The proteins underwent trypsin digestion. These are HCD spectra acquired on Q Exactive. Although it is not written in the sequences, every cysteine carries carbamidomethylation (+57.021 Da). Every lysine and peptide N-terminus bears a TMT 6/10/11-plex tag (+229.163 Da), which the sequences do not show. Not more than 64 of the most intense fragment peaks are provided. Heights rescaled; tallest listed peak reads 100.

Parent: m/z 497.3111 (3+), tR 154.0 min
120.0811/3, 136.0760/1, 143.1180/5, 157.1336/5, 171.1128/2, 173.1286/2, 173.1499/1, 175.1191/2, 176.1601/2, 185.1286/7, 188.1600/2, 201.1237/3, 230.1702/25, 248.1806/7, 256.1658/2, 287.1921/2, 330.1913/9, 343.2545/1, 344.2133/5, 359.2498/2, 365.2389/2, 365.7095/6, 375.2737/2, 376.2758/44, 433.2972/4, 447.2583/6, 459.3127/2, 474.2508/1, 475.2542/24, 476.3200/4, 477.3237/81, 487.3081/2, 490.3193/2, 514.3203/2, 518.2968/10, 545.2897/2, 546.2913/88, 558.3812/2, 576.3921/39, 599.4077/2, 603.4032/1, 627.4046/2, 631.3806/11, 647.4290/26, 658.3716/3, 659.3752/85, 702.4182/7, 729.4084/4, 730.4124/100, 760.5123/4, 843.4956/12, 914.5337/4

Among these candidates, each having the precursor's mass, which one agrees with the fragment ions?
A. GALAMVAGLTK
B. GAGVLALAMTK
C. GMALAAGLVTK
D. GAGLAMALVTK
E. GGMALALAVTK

The answer is E, GGMALALAVTK. A count of matched b and y ions gives 5 for A, 5 for B, 5 for C, 7 for D and 13 for E.

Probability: 0.99
Fragment ions: int. AV-CO at 143.1180, int. AL-CO at 157.1336, int. AV at 171.1128, int. VT-CO at 173.1286, int. AL at 185.1286, int. VT at 201.1237, cleaved tag at 230.1702, int. ALA at 256.1658, b1+ at 287.1921, b2+ at 344.2133, y1-NH3+ at 359.2498, y1+ at 376.2758, a3+ at 447.2583, y2-H2O+ at 459.3127, b3+ at 475.2542, y2+ at 477.3237, a4+ at 518.2968, b4+ at 546.2913, y3-H2O+ at 558.3812, y3+ at 576.3921, a5+ at 631.3806, y4+ at 647.4290, b5+ at 659.3752, a6+ at 702.4182, b6+ at 730.4124, y5+ at 760.5123, b7+ at 843.4956, b8+ at 914.5337